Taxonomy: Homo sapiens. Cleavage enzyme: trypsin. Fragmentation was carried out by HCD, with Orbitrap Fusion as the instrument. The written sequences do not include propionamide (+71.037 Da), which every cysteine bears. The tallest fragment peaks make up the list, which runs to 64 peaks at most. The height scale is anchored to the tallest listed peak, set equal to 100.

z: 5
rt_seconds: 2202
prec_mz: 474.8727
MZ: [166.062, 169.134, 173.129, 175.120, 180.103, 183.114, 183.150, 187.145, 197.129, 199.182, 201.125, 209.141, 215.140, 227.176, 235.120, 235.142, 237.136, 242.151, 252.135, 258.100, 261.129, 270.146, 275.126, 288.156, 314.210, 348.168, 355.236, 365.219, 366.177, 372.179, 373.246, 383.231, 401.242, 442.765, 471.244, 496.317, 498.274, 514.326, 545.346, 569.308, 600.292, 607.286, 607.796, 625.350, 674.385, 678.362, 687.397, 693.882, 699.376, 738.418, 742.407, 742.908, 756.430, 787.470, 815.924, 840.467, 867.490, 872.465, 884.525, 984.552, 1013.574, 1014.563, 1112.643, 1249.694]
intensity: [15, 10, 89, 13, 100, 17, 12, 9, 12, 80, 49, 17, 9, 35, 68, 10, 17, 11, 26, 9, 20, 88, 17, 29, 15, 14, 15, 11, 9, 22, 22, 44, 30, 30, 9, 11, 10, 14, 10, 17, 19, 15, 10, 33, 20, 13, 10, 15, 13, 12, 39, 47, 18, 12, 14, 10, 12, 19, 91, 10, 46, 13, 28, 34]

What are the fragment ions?
545.346 -> y4, 674.385 -> y5 +E, 787.470 -> y6 +L, 884.525 -> y7 +P, 442.765 -> y7^2, 1013.574 -> y8 +E, 1112.643 -> y9 +V, 1249.694 -> y10 +H, 625.350 -> y10^2, 693.882 -> y11^2 +H, 742.407 -> y12^2 +P, 815.924 -> y13^2 +M[+15.9949], 872.465 -> y14^2 +L, 201.125 -> b2 +LS, 288.156 -> b3 +S, 401.242 -> b4 +L, 514.326 -> b5 +I, 867.490 -> y7-NH3, 840.467 -> y14-CH4SO^2, 183.114 -> b2-H2O, 270.146 -> b3-H2O, 383.231 -> b4-H2O, 496.317 -> b5-H2O, 173.129 -> a2, 373.246 -> a4, 199.182 -> internal-LI-CO, 209.141 -> internal-HV-CO, 227.176 -> internal-LI, 235.120 -> internal-PH, 237.136 -> internal-HV, 261.129 -> internal-LM[+15.9949], 275.126 -> internal-HH, 314.210 -> internal-SLI, 348.168 -> internal-HVE-H2O, 366.177 -> internal-HVE, 372.179 -> internal-PHH, 600.292 -> internal-PHHVE, 738.418 -> internal-PLERLE, 742.908 -> y12^2+i

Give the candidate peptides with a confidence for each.
LSSLIILM[+15.9949]PHHVEPLERLEK (near certain, 99%)

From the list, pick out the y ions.
y4, y5, y6, y7, y8, y9, y10, y11, y12, y13 and y14.

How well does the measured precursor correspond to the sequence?
The calculated m/z equals 474.8701; accordingly, the error equals +5.5 ppm.

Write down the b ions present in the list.
b2, b3, b4 and b5.

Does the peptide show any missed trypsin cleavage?
Yes, 1; the enzyme did not cut after R17.